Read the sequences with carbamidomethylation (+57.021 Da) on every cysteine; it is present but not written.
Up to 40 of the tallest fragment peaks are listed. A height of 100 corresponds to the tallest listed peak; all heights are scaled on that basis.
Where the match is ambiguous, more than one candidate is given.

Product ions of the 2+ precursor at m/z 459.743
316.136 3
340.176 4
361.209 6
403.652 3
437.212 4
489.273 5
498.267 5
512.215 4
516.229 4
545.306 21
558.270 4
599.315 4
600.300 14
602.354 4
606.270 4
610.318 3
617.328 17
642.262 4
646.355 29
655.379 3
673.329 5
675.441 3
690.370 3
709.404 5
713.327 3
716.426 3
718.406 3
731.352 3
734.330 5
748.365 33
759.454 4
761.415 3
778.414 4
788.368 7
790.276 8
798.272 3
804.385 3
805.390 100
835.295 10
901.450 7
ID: LGMQQVDK
Estimated confidence: high, 99%
Modified residues: none
Chemical formula: C38H67N11O13S
Calculated mass: 917.4641 Da
Intensity explained: 54%
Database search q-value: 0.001
Order not shown by the fragments: V6-K8
Annotated peaks: 805.390 [y7], 748.365 [y6], 617.328 [y5], 600.300 [y5-NH3], 788.368 [y7-NH3], 361.209 [y3], 489.273 [y4], 558.270 [b5], 599.315 [y5-H2O], 731.352 [y6-NH3]

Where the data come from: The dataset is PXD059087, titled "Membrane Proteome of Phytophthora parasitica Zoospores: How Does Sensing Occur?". Organism(s): Phytophthora nicotianae. Sample conditions: material: zoospore flagella membrane fraction; time: zoospore stage; medium: V8 liquid medium, then 2% water agar for 7 days, zoospores released in water; extract: membrane-enriched (Mem-PER), SDS-PAGE gel band in-gel tryptic digest. The protease used was trypsin. Analysis was carried out on timsTOF Pro.